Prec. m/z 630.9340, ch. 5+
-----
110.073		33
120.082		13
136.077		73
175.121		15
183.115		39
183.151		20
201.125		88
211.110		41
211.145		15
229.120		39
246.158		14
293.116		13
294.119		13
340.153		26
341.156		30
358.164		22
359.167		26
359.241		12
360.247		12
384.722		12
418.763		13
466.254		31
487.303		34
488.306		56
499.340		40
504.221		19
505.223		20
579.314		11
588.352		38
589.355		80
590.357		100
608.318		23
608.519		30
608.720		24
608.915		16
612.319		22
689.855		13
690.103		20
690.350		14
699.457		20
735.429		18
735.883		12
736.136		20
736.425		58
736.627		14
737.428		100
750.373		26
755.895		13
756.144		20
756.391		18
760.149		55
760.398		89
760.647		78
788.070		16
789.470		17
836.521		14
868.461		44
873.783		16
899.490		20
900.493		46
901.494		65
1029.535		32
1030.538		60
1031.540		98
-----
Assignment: LPLAHGSLLMMNHPTNTHWYHSLPVRK, fairly confident
Modified residues: none
Elemental formula: C143H220N42O35S2
Error: +5.3 ppm
Species: Homo sapiens
Observed mass: 3149.634 Da
Stretches of unproven order: L3-H5, S7-L8, M10-H13, P14-Y20, S22-L23, P24-K27
Ions assigned:
499.340 y(4)
699.457 y(6)
836.521 y(7)
418.763 y(7)^2+
868.461 y(14)^2+
579.314 y(14)^3+
750.373 y(18)^3+
788.070 y(19)^3+
873.783 y(22)^3+
608.318 y(26)^5+
211.145 b(2)
589.355 b(6)
789.470 b(8)
760.398 y(12)-H2O^2+
183.151 a(2)
110.073 imm(H)
136.077 imm(Y)
608.519 y(26)^5+ iso1
608.720 y(26)^5+ iso2

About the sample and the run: The origin of the sample is Homo sapiens. The protein sample was treated with trypsin for digestion. Fragmentation used: HCD.